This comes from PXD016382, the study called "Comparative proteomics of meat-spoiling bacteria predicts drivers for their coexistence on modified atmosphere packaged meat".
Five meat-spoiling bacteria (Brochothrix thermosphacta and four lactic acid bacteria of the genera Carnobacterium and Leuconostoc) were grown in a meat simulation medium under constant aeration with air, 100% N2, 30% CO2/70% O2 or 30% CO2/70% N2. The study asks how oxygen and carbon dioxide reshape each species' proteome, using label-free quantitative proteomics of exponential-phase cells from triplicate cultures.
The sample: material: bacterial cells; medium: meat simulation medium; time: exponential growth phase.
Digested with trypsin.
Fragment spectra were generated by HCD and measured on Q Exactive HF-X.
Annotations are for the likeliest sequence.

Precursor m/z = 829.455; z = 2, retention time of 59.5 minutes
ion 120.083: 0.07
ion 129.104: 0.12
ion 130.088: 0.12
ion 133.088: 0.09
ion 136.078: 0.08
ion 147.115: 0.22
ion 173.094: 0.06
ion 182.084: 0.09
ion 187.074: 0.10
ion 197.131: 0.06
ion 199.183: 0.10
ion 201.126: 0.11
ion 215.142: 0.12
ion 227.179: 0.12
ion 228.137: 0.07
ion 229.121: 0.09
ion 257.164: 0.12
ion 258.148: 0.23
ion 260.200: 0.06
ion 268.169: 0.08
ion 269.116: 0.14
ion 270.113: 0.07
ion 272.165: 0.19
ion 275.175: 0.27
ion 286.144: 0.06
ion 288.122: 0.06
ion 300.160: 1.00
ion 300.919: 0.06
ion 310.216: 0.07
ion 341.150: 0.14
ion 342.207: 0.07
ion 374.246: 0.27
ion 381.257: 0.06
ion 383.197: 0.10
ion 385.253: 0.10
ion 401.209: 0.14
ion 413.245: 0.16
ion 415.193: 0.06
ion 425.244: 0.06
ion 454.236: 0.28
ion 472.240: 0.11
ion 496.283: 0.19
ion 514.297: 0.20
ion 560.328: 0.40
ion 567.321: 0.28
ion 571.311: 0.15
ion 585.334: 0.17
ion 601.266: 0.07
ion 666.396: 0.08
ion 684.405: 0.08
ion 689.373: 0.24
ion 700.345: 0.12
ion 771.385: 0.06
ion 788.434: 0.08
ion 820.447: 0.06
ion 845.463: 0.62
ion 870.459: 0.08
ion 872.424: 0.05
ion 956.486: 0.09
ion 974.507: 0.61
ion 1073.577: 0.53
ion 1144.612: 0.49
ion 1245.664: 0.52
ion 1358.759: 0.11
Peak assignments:
y1 +K: 147.12
y2 +Q: 275.18
y3 +V: 374.25
y4 +W: 560.33
y5 +E: 689.37
y6 +V: 788.43
y7 +G: 845.46
y8 +E: 974.51
y9 +V: 1073.58
y10 +A: 1144.61
y11 +T: 1245.66
y12 +L: 1358.76
b2 +AD: 187.07
b3 +I: 300.16
b4 +L: 413.25
b5 +T: 514.30
b6 +A: 585.33
b7 +V: 684.41
y1-18: 129.10
y1-17: 130.09
y2-18: 257.16
y2-17: 258.15
b5-18: 496.28
b6-18: 567.32
b7-18: 666.40
a3: 272.17
a4: 385.25
precursor-18^2+: 820.45
int. TA: 173.09
int. LT-18: 197.13
int. IL-28: 199.18
int. DI-28: 201.13
int. LT: 215.14
int. IL: 227.18
int. VQ: 228.14
int. DI: 229.12
int. VEG: 286.14
int. DIL: 342.21
int. TAVE: 401.21
Leading candidate: ADILTAVEGVEWVQK
Certainty: 99%
Competing matches: none in contention
Molecular formula: C75H120N18O24
Calculated mass: 1656.8723 Da
Explained intensity: 79%
Cleavages seen: 13 of 14
Protein match: Isoleucine--tRNA ligase (ileS, A0AAW8R899)
Position in protein: 419-433
Protein's organism: Carnobacterium divergens
Measured neutral mass: 1656.895 Da